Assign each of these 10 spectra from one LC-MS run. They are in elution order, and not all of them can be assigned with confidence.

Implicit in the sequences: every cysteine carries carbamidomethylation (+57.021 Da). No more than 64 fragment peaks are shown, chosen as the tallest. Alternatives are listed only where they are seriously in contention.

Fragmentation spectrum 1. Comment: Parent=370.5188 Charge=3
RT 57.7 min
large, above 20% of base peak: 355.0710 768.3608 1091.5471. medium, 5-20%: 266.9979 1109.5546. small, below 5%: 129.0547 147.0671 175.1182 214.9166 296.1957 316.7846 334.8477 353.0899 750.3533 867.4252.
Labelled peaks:
  175.1182 y1
  750.3533 y6-H2O
  768.3608 y6
  867.4252 y7
  1109.5546 parent
What it could be: {"EIVDLVLDR + a calcium ion in place of two protons (+37.947 Da) (site open)": 0.40, "other": 0.60}

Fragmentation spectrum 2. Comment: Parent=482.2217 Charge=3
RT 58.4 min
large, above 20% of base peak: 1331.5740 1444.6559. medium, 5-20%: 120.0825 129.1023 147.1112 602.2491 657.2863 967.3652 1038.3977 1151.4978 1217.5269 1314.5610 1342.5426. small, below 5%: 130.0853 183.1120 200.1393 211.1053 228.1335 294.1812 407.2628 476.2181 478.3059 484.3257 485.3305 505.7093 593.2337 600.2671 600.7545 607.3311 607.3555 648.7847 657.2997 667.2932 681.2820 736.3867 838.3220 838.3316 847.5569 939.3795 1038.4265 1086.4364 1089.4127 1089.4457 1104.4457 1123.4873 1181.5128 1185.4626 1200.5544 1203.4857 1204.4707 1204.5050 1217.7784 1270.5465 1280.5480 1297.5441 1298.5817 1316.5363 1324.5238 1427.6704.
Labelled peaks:
  120.0825 immonium F
  129.1023 y1-H2O
  130.0853 y1-NH3
  147.1112 y1
  200.1393 a2
  211.1053 b2-NH3
  228.1335 b2
  294.1812 y2
  407.2628 y3
  476.2181 parent-H2O³⁺
  478.3059 y4
  600.2671 y10-H2O²⁺
  600.7545 y10-NH3²⁺
  607.3555 y5
  657.2863 y11-H2O²⁺
  736.3867 y6
  838.3220 b7
  967.3652 b8
  1038.3977 b9
  1086.4364 y9-H2O
  1104.4457 y9
  1123.4873 a10
  1151.4978 b10
  1217.5269 y10
  1280.5480 b11-H2O
  1314.5610 y11-NH3
  1331.5740 y11
  1444.6559 parent
What it could be: {"INLNSEEEALFK, carrying a calcium ion in place of two protons (+37.947 Da) at an undetermined site": 0.90}

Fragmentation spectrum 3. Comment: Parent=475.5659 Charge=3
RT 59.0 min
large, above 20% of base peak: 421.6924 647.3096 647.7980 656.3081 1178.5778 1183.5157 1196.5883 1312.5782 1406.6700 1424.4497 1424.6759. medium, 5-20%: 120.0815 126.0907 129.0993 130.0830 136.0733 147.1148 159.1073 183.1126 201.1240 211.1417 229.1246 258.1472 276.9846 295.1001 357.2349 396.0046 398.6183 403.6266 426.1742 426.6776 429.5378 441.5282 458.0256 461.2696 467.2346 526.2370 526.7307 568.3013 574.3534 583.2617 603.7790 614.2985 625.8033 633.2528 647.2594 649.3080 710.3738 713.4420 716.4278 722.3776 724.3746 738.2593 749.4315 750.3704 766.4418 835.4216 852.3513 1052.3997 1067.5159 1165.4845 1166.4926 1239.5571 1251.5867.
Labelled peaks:
  147.1148 y1
  201.1240 a2
  461.2696 y4
  574.3534 y5
  647.3096 y11-H2O²⁺
  647.7980 y11-NH3²⁺
  656.3081 y11²⁺
  1165.4845 b10
  1178.5778 y10-H2O
  1196.5883 y10
What it could be: {"LDELNIDISNIK with a calcium ion in place of two protons (+37.947 Da) (unlocalised)": 0.90}

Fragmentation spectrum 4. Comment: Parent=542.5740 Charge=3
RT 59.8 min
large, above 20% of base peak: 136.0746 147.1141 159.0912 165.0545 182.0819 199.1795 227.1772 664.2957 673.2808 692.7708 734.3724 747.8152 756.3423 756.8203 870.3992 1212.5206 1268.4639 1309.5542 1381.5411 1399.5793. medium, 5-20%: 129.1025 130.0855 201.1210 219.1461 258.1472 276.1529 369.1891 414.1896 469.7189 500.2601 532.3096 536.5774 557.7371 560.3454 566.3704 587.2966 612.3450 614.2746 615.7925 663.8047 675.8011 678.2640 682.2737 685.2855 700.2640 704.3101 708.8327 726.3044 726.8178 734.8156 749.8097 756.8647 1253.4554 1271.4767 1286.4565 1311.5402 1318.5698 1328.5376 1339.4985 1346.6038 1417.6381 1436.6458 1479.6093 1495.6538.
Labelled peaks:
  129.1025 y1-H2O
  130.0855 y1-NH3
  136.0746 immonium Y
  147.1141 y1
  199.1795 a2
  227.1772 b2
  258.1472 y2-H2O
  276.1529 y2
  536.5774 parent-H2O³⁺
  747.8152 y12-H2O²⁺
  756.3423 y6
  756.8203 y12²⁺
  870.3992 b7
  1268.4639 y10-H2O
  1286.4565 y10
  1381.5411 y11-H2O
  1399.5793 y11
  1479.6093 b12
What it could be: {"LLLEFTDTSYEEK and a calcium ion in place of two protons (+37.947 Da), position not fixed by the fragments": 0.90}
Taxon: Pan troglodytes

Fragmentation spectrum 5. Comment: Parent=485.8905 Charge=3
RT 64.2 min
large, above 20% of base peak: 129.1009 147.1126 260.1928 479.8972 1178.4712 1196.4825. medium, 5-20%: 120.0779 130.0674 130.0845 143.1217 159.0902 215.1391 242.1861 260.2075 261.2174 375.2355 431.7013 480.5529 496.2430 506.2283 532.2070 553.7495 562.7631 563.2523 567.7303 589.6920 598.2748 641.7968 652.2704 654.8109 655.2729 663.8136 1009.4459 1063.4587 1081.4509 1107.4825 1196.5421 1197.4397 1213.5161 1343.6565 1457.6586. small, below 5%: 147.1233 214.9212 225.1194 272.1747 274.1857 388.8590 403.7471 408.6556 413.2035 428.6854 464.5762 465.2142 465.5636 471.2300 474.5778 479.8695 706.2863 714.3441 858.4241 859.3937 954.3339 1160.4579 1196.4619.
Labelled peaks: none made
What it could be: unidentified

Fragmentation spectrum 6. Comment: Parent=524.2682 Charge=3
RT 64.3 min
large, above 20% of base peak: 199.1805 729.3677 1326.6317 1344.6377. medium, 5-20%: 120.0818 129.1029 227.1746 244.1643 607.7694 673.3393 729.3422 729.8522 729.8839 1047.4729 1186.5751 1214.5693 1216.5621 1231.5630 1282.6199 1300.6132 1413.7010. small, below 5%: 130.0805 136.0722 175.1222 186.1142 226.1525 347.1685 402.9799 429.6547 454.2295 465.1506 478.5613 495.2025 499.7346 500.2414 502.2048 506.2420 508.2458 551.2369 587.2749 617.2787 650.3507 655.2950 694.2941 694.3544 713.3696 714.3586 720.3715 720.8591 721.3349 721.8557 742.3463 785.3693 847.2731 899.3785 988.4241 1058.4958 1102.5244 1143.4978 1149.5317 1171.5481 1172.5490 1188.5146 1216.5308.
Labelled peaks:
  129.1029 y1-H2O
  199.1805 a2
  227.1746 b2
  244.1643 y2
  499.7346 y8-NH3²⁺
  508.2458 y8²⁺
  607.7694 y10-NH3²⁺
  720.3715 y6-H2O
  720.8591 y12-NH3²⁺
  721.3349 y6-NH3
  729.3677 y12²⁺
  1186.5751 a10
  1214.5693 b10
  1231.5630 y10
  1326.6317 y11-H2O
  1344.6377 y11
What it could be: {"LILSENYLTELPK + a calcium ion in place of two protons (+37.947 Da) (site open)": 0.90}

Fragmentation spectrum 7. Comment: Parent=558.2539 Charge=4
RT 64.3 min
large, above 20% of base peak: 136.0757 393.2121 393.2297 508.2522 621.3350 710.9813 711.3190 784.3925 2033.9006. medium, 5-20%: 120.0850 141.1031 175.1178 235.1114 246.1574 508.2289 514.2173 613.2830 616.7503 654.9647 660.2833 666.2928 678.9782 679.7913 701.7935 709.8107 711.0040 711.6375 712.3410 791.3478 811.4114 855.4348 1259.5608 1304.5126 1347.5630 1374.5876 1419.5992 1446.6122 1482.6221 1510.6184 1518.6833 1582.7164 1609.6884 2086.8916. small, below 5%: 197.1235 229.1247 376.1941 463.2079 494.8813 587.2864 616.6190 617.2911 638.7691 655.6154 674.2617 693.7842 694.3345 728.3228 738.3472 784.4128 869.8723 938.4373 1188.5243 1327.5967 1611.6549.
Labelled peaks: none made
What it could be: none found

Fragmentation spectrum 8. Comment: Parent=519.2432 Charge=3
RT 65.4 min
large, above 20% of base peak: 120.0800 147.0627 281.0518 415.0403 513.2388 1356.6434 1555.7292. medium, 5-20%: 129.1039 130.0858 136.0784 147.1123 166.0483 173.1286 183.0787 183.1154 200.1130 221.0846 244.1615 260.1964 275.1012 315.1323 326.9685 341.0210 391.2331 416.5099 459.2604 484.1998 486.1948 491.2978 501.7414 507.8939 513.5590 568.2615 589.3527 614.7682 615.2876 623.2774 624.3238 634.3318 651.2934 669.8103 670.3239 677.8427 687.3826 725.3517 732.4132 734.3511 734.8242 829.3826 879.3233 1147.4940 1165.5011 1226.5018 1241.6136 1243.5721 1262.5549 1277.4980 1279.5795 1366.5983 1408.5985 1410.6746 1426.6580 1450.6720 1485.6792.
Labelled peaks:
  120.0800 immonium F
  129.1039 y1-H2O
  130.0858 y1-NH3
  147.1123 y1
  183.0787 b2-NH3
  315.1323 b3
  391.2331 y3
  513.2388 parent-H2O³⁺
  669.8103 y12-H2O²⁺
  734.3511 y13-NH3²⁺
  829.3826 y7
  1147.4940 b11-H2O
  1165.5011 b11
  1241.6136 y11
  1262.5549 b12
  1356.6434 y12
  1555.7292 parent
What it could be: {"AQDEGLLSDVVPFK plus a calcium ion in place of two protons (+37.947 Da), site not determined": 0.40, "other": 0.60}

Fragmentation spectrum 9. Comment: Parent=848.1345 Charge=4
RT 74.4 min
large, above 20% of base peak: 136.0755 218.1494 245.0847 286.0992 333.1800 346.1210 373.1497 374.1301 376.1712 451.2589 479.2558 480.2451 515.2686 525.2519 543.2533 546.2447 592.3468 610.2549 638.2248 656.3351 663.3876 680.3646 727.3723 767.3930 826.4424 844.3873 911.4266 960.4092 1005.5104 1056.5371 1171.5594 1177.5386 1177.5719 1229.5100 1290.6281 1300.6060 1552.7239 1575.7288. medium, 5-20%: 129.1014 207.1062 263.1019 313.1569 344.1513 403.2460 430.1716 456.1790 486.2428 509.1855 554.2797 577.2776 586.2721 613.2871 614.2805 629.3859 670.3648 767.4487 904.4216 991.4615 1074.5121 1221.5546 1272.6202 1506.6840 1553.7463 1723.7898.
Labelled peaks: none made
What it could be: no confident match

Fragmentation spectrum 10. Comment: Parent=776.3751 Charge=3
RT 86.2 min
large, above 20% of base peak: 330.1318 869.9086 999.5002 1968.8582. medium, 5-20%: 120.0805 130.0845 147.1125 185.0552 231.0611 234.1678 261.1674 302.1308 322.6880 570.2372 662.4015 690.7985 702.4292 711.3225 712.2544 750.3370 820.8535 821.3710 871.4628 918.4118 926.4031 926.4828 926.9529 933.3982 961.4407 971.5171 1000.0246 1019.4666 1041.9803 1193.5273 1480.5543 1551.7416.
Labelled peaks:
  120.0805 immonium F
  130.0845 y1-NH3
  147.1125 y1
  231.0611 b2
  302.1308 a3
  330.1318 b3
  999.5002 y18²⁺
  1551.7416 y14
  1968.8582 b18
What it could be: {"DDVFLSVPCILGQNGISDLVK plus a potassium ion in place of a proton (+37.956 Da), site not determined": 0.40, "other": 0.60}

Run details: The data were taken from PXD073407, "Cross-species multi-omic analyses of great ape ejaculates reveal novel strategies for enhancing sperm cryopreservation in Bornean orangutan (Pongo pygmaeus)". The study's record names Pan troglodytes and Pongo pygmaeus. The digestion used trypsin. The instrument used was Orbitrap Fusion.